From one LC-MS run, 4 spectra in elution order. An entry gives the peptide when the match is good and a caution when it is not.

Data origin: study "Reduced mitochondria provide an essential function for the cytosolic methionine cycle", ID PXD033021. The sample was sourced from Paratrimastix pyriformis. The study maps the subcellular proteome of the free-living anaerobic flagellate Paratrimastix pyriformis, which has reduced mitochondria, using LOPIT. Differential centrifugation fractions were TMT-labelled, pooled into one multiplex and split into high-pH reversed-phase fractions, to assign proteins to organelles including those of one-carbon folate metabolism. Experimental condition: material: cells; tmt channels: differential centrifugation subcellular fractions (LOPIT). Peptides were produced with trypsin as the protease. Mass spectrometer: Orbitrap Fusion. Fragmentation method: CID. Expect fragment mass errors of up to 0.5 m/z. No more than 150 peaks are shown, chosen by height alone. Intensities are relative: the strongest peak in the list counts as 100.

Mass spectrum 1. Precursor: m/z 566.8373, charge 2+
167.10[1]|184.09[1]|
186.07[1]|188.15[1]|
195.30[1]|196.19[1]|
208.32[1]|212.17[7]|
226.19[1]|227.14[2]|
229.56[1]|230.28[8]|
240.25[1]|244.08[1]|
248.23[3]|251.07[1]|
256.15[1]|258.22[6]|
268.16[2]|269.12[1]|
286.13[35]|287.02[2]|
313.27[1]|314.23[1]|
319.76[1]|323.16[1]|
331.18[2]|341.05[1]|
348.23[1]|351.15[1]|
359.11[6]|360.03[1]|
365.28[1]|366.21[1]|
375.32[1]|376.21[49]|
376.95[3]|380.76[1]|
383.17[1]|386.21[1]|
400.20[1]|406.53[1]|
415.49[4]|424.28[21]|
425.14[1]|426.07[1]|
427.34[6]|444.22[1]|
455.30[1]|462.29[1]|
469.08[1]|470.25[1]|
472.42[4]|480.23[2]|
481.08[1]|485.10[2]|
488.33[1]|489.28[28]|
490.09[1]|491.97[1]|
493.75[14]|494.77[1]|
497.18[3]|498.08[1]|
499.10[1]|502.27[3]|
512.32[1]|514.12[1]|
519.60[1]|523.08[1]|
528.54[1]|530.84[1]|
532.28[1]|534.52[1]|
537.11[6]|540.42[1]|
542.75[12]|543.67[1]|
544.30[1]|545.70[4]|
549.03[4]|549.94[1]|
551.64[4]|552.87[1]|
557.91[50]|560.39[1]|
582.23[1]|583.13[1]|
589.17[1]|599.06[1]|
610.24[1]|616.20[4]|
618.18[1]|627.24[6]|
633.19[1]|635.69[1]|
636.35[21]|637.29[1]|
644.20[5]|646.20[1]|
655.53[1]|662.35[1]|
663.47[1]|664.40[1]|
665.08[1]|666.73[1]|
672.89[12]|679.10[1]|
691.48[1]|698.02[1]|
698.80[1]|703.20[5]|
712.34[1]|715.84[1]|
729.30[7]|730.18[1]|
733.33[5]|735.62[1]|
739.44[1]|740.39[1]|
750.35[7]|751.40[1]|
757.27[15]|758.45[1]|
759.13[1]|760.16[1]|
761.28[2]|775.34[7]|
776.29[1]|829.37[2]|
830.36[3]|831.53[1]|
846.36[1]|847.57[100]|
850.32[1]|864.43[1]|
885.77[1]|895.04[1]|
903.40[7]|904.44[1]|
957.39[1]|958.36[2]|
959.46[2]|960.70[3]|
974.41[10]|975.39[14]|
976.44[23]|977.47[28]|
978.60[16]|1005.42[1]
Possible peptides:
1. [+42.0106]-SRPNFIK[+229.1629], probability 0.95
Bonds covered: 6 of 6 | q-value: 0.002 | Organism: Paratrimastix pyriformis
Peak annotations: [(376.21, "y1 +K[+229.1629]"), (489.28, "y2 +I"), (636.35, "y3 +F"), (750.35, "y4 +N"), (847.57, "y5 +P"), (424.28, "y5++"), (502.27, "y6++ +R"), (286.13, "b2 +[+42.0106]-SR"), (497.18, "b4 +PN"), (644.20, "b5 +F"), (757.27, "b6 +I"), (359.11, "y1-NH3"), (733.33, "y4-NH3"), (830.36, "y5-NH3"), (480.23, "b4-NH3"), (627.24, "b5-NH3"), (258.22, "a2"), (729.30, "a6"), (557.91, "prec-H2O++"), (360.03, "y1-NH3 13C"), (481.08, "b4-NH3 13C"), (490.09, "y2 13C"), (498.08, "b4 13C"), (637.29, "y3 13C"), (751.40, "y4 13C"), (758.45, "b6 13C"), (831.53, "y5-NH3 13C")]

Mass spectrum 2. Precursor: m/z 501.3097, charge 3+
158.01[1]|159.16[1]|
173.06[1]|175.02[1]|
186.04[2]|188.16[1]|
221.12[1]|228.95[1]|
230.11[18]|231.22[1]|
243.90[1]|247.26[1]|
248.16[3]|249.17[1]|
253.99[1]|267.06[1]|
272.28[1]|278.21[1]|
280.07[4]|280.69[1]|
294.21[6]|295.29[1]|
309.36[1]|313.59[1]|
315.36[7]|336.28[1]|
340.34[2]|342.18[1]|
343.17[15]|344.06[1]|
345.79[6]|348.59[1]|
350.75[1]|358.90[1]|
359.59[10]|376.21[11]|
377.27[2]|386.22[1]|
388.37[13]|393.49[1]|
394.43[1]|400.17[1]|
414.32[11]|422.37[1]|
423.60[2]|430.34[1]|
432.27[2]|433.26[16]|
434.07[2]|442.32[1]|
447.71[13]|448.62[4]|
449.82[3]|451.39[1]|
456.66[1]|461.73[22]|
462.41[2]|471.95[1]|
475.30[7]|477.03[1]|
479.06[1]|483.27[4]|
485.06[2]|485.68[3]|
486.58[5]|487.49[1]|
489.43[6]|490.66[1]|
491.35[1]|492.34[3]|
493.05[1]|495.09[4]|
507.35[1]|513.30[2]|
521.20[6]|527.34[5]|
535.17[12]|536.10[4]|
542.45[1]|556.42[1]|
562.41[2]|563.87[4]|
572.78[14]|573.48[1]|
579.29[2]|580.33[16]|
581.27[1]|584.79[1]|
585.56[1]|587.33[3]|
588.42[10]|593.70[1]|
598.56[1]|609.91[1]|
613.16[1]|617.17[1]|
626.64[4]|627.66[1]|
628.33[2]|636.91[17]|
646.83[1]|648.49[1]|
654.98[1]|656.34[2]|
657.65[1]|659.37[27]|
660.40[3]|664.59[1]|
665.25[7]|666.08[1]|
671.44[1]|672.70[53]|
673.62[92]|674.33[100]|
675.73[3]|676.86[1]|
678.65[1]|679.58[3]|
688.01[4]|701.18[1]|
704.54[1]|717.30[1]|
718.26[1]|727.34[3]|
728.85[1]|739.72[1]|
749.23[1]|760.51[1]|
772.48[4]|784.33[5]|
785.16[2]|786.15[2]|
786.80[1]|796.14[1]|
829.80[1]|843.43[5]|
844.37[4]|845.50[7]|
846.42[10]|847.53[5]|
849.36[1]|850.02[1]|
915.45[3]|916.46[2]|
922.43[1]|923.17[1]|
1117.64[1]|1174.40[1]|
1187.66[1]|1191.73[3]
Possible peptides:
1. [+229.1629]-K[+229.1629]MGFFGK[+229.1629], probability 0.90
Bonds covered: 6 of 6 | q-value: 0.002 | Organism: Paratrimastix pyriformis
Peak annotations: [(376.21, "y1 +K[+229.1629]"), (433.26, "y2 +G"), (580.33, "y3 +F"), (727.34, "y4 +F"), (784.33, "y5 +G"), (915.45, "y6 +M"), (587.33, "b1 +[+229.1629]-K[+229.1629]"), (294.21, "b1++"), (359.59, "b2++ +M"), (388.37, "b3++ +G"), (461.73, "b4++ +F"), (535.17, "b5++ +F"), (563.87, "b6++ +G"), (562.41, "y3-H2O"), (377.27, "y1 13C"), (434.07, "y2 13C"), (581.27, "y3 13C"), (785.16, "y5 13C"), (916.46, "y6 13C")]

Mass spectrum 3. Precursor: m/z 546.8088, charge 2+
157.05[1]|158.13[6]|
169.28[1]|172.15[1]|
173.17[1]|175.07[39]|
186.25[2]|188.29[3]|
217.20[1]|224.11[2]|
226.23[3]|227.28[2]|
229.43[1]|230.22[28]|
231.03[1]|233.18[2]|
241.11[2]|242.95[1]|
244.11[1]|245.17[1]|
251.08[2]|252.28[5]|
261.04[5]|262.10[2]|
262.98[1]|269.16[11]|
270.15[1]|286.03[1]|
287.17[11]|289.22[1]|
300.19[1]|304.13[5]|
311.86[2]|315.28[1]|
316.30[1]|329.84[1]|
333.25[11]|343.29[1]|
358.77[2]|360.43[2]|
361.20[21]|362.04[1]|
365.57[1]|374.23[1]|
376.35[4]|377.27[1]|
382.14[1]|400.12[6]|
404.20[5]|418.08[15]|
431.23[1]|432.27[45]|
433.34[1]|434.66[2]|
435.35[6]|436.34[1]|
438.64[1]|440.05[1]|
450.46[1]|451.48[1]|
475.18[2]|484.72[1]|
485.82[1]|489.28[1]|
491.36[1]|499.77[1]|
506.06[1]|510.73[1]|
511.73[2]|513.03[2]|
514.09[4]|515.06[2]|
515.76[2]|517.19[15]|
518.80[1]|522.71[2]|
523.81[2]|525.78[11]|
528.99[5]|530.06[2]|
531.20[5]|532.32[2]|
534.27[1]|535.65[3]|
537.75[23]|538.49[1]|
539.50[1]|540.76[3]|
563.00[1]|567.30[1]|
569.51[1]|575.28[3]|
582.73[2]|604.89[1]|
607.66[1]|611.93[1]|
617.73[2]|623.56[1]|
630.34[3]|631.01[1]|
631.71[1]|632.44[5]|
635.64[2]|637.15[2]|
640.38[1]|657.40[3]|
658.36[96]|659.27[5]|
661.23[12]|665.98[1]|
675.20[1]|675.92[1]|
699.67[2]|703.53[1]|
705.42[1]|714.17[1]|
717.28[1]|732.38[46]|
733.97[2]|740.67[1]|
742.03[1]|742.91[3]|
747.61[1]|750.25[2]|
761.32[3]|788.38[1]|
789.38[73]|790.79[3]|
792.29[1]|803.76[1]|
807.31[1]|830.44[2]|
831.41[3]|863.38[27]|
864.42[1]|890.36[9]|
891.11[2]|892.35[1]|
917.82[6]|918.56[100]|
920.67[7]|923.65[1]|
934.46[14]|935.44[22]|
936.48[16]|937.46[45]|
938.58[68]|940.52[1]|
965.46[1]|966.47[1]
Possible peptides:
1. [+229.1629]-MALLMER, probability 0.60
Peak annotations: [(175.07, "y1 +R"), (304.13, "y2 +E"), (661.23, "y5 +LLM"), (732.38, "y6 +A"), (361.20, "b1 +[+229.1629]-M"), (432.27, "b2 +A"), (658.36, "b4 +LL"), (789.38, "b5 +M"), (918.56, "b6 +E"), (158.13, "y1-NH3"), (287.17, "y2-NH3"), (418.08, "y3-NH3"), (531.20, "y4-NH3"), (333.25, "a1"), (404.20, "a2"), (517.19, "a3"), (537.75, "prec-H2O++"), (362.04, "b1 13C"), (433.34, "b2 13C"), (532.32, "y4-NH3 13C"), (659.27, "b4 13C")]

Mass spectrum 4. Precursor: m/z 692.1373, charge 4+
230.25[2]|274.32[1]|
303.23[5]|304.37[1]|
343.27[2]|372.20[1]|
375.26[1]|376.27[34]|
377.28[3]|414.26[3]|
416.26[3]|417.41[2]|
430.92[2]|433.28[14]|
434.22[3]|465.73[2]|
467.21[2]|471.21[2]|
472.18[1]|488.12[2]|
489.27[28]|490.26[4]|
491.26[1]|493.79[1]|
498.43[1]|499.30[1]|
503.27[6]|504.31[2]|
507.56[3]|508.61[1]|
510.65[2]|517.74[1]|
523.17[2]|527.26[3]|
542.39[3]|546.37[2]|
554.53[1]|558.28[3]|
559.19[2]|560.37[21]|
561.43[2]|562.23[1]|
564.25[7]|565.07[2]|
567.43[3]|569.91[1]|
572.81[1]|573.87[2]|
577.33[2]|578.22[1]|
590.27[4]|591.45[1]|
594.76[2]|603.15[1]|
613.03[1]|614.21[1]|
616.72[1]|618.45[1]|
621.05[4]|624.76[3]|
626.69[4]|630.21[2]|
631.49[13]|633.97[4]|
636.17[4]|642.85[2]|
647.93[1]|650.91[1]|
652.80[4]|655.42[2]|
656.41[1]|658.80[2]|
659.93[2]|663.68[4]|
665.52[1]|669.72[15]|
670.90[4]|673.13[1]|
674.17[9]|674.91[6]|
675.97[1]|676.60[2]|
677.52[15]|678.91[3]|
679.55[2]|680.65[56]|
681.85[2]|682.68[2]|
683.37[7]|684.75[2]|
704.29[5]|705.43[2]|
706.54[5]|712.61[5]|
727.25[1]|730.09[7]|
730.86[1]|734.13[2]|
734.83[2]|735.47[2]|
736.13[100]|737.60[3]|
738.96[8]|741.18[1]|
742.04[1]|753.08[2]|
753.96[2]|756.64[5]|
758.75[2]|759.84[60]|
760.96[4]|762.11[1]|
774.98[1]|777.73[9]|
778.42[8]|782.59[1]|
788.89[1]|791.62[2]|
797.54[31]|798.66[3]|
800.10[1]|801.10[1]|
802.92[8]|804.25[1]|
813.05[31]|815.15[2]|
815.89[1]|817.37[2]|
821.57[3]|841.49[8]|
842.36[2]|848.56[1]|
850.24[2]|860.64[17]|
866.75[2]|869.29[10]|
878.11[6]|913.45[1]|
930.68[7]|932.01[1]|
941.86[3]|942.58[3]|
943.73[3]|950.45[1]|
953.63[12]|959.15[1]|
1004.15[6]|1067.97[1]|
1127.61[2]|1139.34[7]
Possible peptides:
1. [+229.1629]-GIPIHSVTVDEVQDWTQAALK[+229.1629], probability 0.98
Bonds covered: 9 of 20 | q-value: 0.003 | Organism: Paratrimastix pyriformis
Peak annotations: [(376.27, "y1 +K[+229.1629]"), (489.27, "y2 +L"), (560.37, "y3 +A"), (631.49, "y4 +A"), (759.84, "y11++"), (738.96, "b12++"), (802.92, "b13++ +Q"), (953.63, "b15++ +DW"), (1004.15, "b16++ +T"), (1139.34, "b19++ +QAA"), (542.39, "y3-H2O"), (680.65, "b11-H2O++"), (860.64, "y6 or b14++"), (377.28, "y1 13C"), (490.26, "y2 13C"), (561.43, "y3 13C")]